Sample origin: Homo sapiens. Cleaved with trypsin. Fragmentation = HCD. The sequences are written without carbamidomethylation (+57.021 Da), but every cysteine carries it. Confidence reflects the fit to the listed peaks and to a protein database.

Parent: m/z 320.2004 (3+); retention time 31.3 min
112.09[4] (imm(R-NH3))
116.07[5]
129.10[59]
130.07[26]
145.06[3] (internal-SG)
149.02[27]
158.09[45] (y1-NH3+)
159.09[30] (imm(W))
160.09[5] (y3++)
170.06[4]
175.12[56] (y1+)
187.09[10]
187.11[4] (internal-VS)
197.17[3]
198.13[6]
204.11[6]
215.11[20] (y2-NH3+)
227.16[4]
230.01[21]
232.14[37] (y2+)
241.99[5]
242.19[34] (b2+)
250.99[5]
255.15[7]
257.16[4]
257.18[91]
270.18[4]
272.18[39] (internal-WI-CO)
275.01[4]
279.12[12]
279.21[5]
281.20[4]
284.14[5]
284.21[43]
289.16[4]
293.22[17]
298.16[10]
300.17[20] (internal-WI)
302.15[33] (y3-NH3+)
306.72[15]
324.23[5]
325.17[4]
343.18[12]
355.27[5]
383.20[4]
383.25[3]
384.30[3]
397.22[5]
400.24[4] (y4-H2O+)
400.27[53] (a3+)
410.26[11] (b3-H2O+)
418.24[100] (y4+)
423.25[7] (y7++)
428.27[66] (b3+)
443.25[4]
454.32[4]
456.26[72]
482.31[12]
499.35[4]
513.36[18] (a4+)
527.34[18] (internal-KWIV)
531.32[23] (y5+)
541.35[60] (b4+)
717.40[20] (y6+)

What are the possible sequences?
LKWIVSGR
Confidence: 99%

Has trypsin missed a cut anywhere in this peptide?
1, after K2.

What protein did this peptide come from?
Cyclin-G1 (CCNG1, P51959), residues 265 to 272.

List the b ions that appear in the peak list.
b2, b3 and b4.